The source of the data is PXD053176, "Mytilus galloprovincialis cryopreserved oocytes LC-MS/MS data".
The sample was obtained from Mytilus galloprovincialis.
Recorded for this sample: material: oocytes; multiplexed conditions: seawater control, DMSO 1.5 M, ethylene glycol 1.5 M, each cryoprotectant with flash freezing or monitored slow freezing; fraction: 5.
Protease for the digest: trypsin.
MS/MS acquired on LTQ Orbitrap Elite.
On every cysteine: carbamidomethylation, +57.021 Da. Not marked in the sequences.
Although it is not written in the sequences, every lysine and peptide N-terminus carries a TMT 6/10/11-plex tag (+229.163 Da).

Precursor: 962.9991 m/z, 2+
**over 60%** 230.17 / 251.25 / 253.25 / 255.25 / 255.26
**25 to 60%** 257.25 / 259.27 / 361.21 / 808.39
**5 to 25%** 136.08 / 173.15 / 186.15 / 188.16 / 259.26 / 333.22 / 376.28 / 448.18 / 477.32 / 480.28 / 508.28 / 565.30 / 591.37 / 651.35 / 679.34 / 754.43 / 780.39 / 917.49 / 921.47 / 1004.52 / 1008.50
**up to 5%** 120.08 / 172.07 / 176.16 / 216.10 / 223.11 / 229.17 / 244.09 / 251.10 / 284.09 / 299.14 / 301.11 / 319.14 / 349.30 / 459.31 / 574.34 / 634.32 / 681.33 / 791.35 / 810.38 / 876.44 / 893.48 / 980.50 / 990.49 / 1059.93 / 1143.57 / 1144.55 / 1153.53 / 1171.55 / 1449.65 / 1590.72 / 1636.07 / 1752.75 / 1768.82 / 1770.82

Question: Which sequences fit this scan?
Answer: MFGNEISYYNTK
Assignment confidence: almost certain

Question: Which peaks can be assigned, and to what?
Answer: tag ion = 230.17, b(5) = 808.39, b(1) = 361.21, a(1) = 333.22, a(5) = 780.39, b(4) = 679.34, y(1) = 376.28, b(7) = 1008.50, b(6) = 921.47, b(2) = 508.28, y(2) = 477.32, imm Y = 136.08, b(3) = 565.30, y(4) = 754.43, y(6) = 1004.52, y(3) = 591.37, a(4) = 651.35, y(5) = 917.49, a(2) = 480.28, FGNE internal = 448.18, FGN internal = 319.14, b(7)-H2O = 990.49, a(6) = 893.48, GNE internal = 301.11, imm F = 120.08, y(3)-NH3 = 574.34, y(2)-H2O = 459.31, b(5)-NH3 = 791.35

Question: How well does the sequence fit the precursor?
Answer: Calculated m/z: 962.9976; error: +1.6 ppm.

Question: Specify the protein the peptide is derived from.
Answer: Vitellogenin domain-containing protein (MGAL_10B068583, A0A8B6DJL7), residues 618 to 629.

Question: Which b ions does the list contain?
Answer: b1, b2, b3, b4, b5, b6 and b7.

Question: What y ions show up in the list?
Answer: y1, y2, y3, y4, y5 and y6.